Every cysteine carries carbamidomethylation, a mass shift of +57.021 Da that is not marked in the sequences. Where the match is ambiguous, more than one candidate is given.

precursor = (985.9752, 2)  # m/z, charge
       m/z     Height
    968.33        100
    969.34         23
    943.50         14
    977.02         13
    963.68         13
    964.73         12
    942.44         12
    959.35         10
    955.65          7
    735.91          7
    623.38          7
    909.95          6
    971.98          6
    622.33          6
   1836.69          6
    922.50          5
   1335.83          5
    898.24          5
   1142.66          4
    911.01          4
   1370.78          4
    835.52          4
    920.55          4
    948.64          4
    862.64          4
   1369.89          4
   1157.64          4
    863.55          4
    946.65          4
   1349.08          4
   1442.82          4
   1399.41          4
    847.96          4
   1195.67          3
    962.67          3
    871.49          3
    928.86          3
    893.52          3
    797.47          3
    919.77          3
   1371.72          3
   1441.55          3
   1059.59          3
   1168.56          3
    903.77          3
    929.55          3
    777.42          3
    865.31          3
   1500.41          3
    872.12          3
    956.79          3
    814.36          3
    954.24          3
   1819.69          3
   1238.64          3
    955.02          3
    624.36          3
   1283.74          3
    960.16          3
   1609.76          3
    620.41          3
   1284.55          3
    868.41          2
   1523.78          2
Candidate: not identified

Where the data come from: The sample was obtained from Mus musculus. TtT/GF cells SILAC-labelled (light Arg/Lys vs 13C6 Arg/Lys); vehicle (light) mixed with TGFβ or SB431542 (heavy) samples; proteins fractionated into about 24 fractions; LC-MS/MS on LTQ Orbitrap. Sample details: strain: TtT/GF; material: cultured cells; silac mix: vehicle (light) and SB431542 TGFβ receptor I inhibitor (heavy); fraction: fraction 2. Enzyme: trypsin. Note that the instrument was LTQ Orbitrap. Expect fragment mass errors of up to 0.5 m/z.